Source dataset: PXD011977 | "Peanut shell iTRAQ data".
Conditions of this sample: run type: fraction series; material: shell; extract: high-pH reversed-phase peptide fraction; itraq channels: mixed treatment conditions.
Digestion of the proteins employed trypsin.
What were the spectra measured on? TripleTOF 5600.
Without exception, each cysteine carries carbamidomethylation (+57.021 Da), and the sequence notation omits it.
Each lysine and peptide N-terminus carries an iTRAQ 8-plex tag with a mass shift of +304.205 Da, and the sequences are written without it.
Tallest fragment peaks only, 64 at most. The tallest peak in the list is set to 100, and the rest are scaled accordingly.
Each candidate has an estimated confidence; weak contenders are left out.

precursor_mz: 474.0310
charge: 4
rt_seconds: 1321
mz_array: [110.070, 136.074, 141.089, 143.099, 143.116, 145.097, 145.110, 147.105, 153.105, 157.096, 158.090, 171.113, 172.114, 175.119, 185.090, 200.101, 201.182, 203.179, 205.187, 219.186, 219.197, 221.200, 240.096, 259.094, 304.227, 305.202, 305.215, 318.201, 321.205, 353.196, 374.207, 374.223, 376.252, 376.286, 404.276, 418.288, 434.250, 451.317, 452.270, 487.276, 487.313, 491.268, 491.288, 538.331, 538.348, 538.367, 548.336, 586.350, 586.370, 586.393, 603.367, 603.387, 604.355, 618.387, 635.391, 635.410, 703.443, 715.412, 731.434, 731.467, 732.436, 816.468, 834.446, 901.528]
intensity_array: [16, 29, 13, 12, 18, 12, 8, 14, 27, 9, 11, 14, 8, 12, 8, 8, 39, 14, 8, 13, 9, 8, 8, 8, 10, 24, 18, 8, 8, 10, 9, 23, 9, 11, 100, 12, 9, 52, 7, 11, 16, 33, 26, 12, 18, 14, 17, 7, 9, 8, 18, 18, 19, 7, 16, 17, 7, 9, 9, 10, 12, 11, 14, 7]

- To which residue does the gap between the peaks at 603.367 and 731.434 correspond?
  The spacing comes out at 128.067. That corresponds to glutamine (Q), residue mass 128.059.

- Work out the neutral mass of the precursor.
  1892.095 Da, calculated as (m/z − 1.00728) × 4.

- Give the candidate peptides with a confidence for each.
  1. VAQQLGLEDPSK: 0.99

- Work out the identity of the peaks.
  y3++ at 318.201 | a1 at 376.286 | b1 at 404.276 | y1 at 451.317 | y2 at 538.348 | b3-NH3 at 586.350 | b3 at 603.367 | y3-NH3 at 618.387 | y3 at 635.410 | b4 at 731.434 | b6 at 901.528

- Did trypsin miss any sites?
  No missed sites.